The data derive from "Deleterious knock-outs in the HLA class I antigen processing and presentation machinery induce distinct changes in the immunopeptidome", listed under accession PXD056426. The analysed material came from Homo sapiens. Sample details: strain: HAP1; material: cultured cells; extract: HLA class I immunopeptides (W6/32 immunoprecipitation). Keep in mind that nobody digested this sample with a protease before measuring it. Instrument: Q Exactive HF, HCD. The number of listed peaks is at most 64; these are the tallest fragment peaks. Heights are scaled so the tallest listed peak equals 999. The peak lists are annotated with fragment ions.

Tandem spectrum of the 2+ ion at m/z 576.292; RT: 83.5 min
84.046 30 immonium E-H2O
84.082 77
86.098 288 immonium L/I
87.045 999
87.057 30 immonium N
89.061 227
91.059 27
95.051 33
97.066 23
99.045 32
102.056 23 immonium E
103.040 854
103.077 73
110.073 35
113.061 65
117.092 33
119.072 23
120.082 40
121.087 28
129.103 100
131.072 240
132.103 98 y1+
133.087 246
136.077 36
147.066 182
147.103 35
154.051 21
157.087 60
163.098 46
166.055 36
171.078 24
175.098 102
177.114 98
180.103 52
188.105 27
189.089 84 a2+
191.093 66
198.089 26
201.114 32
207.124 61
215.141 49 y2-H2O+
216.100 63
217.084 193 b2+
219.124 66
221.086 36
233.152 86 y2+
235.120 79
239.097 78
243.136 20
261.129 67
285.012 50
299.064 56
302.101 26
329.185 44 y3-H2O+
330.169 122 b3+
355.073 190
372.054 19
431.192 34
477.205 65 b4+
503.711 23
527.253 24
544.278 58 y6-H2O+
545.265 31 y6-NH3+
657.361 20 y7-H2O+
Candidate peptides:
1. SELM[+15.9949]LGGTNTL | confident, 99%
PTMs: oxidation on M4
Chemical formula: C47H82N12O19S
Bond coverage: 5 of 10
From protein: Inositol-3-phosphate synthase 1 (ISYNA1, Q9NPH2)
Location: 401-411
Species: Homo sapiens
Neutral mass: 1150.569 Da